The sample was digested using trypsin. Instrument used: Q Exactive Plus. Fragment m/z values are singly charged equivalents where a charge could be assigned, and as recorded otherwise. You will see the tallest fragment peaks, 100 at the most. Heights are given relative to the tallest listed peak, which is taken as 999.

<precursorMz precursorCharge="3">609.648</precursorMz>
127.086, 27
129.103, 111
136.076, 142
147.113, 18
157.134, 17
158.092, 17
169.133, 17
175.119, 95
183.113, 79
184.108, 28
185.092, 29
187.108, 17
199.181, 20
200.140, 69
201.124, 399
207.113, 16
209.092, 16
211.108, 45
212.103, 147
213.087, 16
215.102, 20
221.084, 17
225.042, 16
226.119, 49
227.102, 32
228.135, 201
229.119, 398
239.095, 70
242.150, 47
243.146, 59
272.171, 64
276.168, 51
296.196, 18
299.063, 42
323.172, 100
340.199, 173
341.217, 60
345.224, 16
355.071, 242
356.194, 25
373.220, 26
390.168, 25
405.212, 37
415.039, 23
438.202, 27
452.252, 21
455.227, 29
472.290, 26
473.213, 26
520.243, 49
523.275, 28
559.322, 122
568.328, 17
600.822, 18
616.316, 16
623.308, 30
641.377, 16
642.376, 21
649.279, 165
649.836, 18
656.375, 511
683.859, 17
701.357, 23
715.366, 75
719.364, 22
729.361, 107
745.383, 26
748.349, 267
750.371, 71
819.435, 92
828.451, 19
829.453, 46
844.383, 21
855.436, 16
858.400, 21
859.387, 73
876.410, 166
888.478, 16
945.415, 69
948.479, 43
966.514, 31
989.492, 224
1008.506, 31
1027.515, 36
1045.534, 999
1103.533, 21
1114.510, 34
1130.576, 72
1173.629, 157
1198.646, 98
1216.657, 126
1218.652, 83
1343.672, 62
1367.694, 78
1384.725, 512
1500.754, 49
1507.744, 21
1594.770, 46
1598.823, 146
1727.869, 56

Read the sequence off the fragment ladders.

The precursor m/z of 609.648 at charge 3+ translates to a neutral mass of 1825.922 Da.

y ions read from the C-terminal end; the starting point is water plus a proton (19.018):
y1 175.119: +156.101 = R
y2 272.171: +97.052 = P
y3 373.220: +101.049 = T
y4 472.290: +99.070 = V
y5 559.322: +87.032 = S
y6 656.375: +97.053 = P
y7 819.435: +163.060 = Y
y8 948.479: +129.044 = E
y9 1045.534: +97.055 = P
y10 1173.629: +128.095 = K
y12 1384.725: +211.096 = a gap that may be N + P (this step gives no order)
y14 1598.823: +214.098 = a gap that may be D + V (this step gives no order)
y15 1727.869: +129.046 = E
Last y ion to MH+: 99.06 = V

b series, read from the N-terminus, starting from a proton (1.007):
b2 229.119: +228.112 = a gap that may be D + L/I, or E + V, or M + P (this step gives no order)
b 1008.506: +779.387 = a gap that this step does not resolve

The steps fix VE(214.098 Da)(211.096 Da)KPEYPSVTPR, where a mass stands for residues that they leave open.

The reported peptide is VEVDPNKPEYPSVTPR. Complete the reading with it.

- VD: calculated 214.095, observed 214.098
- PN: calculated 211.096, observed 211.096
The whole peptide comes to 1825.921 Da, against 1825.922 measured.

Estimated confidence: 99%
Ion assignments:
m/z 136.076: Y immonium
m/z 158.092: y1-NH3
m/z 175.119: y1
m/z 184.108: int PN-CO
m/z 185.092: int PS
m/z 187.108: int SV
m/z 201.124: a2
m/z 209.092: int PE-H2O
m/z 211.108: b2-H2O
m/z 212.103: int PN
m/z 213.087: int DP
m/z 215.102: int VD
m/z 227.102: int PE
m/z 228.135: y4-NH3 2+
m/z 229.119: b2
m/z 243.146: int NK
m/z 272.171: y2
m/z 340.199: int PNK
m/z 356.194: y3-NH3
m/z 373.220: y3
m/z 390.168: int PEY
m/z 455.227: int DPNK
m/z 472.290: y4
m/z 523.275: y9 2+
m/z 559.322: y5
m/z 656.375: y6
m/z 683.859: y12-H2O 2+
m/z 729.361: int PNKPEY
m/z 819.435: y7
m/z 855.436: y15-H2O 2+
m/z 948.479: y8
m/z 1008.506: b9
m/z 1027.515: y9-H2O
m/z 1045.534: y9
m/z 1173.629: y10
m/z 1367.694: y12-NH3
m/z 1384.725: y12
m/z 1598.823: y14
m/z 1727.869: y15